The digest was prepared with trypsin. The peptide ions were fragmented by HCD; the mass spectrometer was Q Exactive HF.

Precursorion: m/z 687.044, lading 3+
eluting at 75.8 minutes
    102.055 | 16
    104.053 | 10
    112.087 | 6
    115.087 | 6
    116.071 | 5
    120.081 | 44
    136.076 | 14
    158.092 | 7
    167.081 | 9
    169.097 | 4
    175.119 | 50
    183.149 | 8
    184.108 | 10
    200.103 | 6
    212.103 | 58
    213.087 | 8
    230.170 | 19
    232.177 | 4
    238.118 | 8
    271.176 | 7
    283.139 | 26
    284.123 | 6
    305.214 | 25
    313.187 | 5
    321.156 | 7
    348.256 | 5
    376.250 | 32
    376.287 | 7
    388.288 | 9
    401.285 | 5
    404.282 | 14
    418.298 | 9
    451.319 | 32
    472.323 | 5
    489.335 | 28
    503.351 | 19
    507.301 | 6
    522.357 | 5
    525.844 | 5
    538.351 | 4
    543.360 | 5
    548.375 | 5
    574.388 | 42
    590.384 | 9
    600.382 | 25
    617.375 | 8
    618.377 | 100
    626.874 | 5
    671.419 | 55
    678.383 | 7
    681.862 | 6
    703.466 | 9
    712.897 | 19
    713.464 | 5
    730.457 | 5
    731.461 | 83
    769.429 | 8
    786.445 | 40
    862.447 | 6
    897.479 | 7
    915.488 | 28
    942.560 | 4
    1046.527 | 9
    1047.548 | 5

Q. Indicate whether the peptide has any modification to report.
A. Yes. What should be reported: a TMTpro tag on the N-terminus and deamidation on N10.

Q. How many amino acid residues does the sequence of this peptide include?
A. 17 residues.

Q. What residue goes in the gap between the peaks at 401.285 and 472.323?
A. Gap 71.038: alanine (A), residue mass 71.037.

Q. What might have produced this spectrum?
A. [+304.2071]-AIELPNAMEN[+0.9840]AGAALIR
Estimated confidence: 0.99
Next best: none in contention

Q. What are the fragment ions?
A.
618.377: b3
731.461: b4
212.103: int PN
671.419: y7
175.119: y1
786.445: y8
376.250: b1
489.335: b2
915.488: y9
283.139: int PNA
600.382: y6
305.214: whole tag
102.055: imm. E
104.053: imm. M
184.108: int PN-CO
703.466: a4
1046.527: y10
590.384: a3
897.479: y9-H2O
158.092: y1-NH3
271.176: y2-NH3
112.087: imm. R-NH3
200.103: int AGA
348.256: a1
472.323: y4
543.360: y5
313.187: int GAAL
401.285: y3
942.560: b6

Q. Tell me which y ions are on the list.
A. y1, y3, y4, y5, y6, y7, y8, y9 and y10.

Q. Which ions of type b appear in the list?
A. b1, b2, b3, b4 and b6.

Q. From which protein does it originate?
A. Chaperonin 60 subunit alpha 1, chloroplastic (CPN60A1, P21238), residues 103 to 119 (shared; other genes: 1).